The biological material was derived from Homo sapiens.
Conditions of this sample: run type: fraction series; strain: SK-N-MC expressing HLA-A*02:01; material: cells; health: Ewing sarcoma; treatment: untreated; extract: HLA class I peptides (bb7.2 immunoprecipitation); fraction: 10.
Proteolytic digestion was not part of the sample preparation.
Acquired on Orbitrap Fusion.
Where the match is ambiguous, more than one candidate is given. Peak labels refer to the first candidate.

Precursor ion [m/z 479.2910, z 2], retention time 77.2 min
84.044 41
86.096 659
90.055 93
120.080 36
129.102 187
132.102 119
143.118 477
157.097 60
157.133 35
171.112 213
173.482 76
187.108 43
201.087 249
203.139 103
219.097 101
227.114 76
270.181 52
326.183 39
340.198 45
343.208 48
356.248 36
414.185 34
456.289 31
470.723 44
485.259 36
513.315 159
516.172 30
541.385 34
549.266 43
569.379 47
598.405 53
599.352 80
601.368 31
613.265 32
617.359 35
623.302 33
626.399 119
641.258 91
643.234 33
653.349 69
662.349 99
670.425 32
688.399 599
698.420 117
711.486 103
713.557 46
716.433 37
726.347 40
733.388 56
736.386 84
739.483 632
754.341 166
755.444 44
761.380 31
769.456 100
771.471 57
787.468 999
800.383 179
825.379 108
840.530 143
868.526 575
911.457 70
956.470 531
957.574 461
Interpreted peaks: y1 at 90.055, y2 at 219.097, y5 at 601.368, y6 at 688.399, y7 at 787.468, b2 at 171.112, b3 at 270.181, b5 at 513.315, b6 at 626.399, b7 at 739.483, b8 at 868.526, y2-H2O at 201.087, y7-H2O at 769.456, a2 at 143.118, a6 at 598.405, a7 at 711.486, a8 at 840.530, prec at 957.574, int(VS) at 187.108, int(VSR) at 343.208, imm E-H2O at 84.044, imm L/I at 86.096
Proposed peptide: GLVSRLLEA (99%)
Chemical formula: C42H76N12O13
Precursor mass error: +2.1 ppm
Matched intensity: 65%
Bond coverage: 7 of 8
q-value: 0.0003
Protein: Telomerase protein component 1 (TEP1, Q99973)
Location: 1575-1583
Observed mass: 956.567 Da
Order not shown by the fragments: G1-L2